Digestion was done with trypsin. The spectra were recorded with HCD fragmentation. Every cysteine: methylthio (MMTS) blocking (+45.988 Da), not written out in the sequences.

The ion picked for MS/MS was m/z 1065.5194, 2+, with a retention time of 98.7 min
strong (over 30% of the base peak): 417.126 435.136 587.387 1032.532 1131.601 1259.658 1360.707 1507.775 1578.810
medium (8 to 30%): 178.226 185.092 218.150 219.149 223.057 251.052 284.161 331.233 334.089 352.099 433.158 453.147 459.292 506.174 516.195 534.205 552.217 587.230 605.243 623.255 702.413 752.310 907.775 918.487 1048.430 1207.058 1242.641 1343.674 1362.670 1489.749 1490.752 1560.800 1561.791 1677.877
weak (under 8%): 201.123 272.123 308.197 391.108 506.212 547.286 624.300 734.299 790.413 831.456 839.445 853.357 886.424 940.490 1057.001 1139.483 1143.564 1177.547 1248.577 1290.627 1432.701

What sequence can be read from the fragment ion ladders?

Precursor (2+) at m/z 1065.5194: neutral mass 2129.024 Da.

y ions in order from the C-terminus, measured from water plus a proton (19.018):
y2 218.150: +199.132 = a gap that may be A + K (this step gives no order)
y3 331.233: +113.083 = L/I
y 459.292: +128.059 = a gap that may be Q, or A + G (this step gives no order)
y 587.387: +128.095 = K
y 702.413: +115.026 = D
y 831.456: +129.043 = E
y 918.487: +87.031 = S
y 1032.532: +114.045 = N
y 1131.601: +99.069 = V
y 1259.658: +128.057 = Q
y 1360.707: +101.049 = T
y 1507.775: +147.068 = F
y 1578.810: +71.035 = A
y 1677.877: +99.067 = V
MH+ exceeds the last y ion by 452.15, corresponding to a gap, not read here

b ladder, read from the N-terminal end, beginning with a proton (1.007):
b2 251.052: +250.045 = a gap that may be C(+45.99) + T (this step gives no order)
b3 352.099: +101.047 = T
b4 453.147: +101.048 = T
b5 552.217: +99.070 = V
b6 623.255: +71.038 = A

Result: [gap 250.045]TTVAFTQVNSEDK[gap 128.059]L[gap 199.132], incomplete where a mass is shown. L = Leu or Ile.

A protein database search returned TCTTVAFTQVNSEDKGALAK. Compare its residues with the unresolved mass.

TC(+45.99) accounts for the 250.045 gap (calc. 250.045).
GA accounts for the 128.059 gap (calc. 128.059).
AK accounts for the 199.132 gap (calc. 199.132).
The peptide's calculated mass is 2129.013 Da.

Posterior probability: 90%
Peak labels:
- 218.15: y2 +AK
- 331.23: y3 +L
- 459.29: y5 +GA
- 587.39: y6 +K
- 702.41: y7 +D
- 831.46: y8 +E
- 918.49: y9 +S
- 1032.53: y10 +N
- 1131.60: y11 +V
- 1259.66: y12 +Q
- 1360.71: y13 +T
- 1507.78: y14 +F
- 1578.81: y15 +A
- 1677.88: y16 +V
- 839.45: y16++
- 940.49: y18++ +TT
- 251.05: b2 +TC
- 352.10: b3 +T
- 453.15: b4 +T
- 552.22: b5 +V
- 623.26: b6 +A
- 201.12: y2-NH3
- 1242.64: y12-NH3
- 1343.67: y13-NH3
- 1490.75: y14-NH3
- 1560.80: y15-H2O
- 1561.79: y15-NH3
- 334.09: b3-H2O
- 435.14: b4-H2O
- 534.21: b5-H2O
- 605.24: b6-H2O
- 752.31: b7-H2O
- 853.36: b8-H2O
- 223.06: a2
- 1057.00: p-NH3++